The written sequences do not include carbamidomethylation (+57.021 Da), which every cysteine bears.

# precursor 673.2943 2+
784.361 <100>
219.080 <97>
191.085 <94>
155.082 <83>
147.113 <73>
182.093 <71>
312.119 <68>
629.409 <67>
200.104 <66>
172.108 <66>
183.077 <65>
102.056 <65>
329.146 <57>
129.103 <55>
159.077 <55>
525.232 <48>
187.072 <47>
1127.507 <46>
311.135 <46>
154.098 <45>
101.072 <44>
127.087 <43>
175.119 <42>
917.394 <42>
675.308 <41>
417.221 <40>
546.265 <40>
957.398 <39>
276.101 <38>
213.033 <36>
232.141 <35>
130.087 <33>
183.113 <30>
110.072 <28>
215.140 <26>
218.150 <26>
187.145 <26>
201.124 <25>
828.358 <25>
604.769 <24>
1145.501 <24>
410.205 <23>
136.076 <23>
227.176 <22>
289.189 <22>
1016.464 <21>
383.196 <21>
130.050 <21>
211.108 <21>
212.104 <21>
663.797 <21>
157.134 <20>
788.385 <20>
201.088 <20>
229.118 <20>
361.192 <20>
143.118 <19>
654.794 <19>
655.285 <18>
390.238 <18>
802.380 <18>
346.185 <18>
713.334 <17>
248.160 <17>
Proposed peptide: M(+15.99)AGIEDCYTAAK
ID confidence: 0.99
Modifications: oxidation on M1 | Monoisotopic mass: 1344.5690 Da | Explained intensity: 32% | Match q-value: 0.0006 | From protein: Small ribosomal subunit protein uS5 (rps-2, P51403) | Location: 212-223 | Protein's organism: Caenorhabditis elegans | Observed mass: 1344.574 Da | Order taken from the database: M1-A2, C7-Y8
Identified fragments: 102.056 is imm. E, 129.103 is y1-H2O, 130.087 is y1-NH3, 136.076 is imm. Y, 147.113 is y1, 155.082 is b2-CH4SO, 191.085 is a2, 201.124 is y2-NH3, 212.104 is b3-CH4SO, 218.150 is y2, 219.080 is b2, 276.101 is b3, 289.189 is y3, 390.238 is y4, 713.334 is y6, 828.358 is y7, 957.398 is y8, 1127.507 is y10

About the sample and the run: Species in the dataset: Caenorhabditis elegans and Homo sapiens. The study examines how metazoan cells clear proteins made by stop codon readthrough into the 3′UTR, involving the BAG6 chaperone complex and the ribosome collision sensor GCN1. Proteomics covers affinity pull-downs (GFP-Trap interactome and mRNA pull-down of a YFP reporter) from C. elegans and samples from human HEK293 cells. Proteolytic enzyme: trypsin. Instrument: Q Exactive HF, HCD.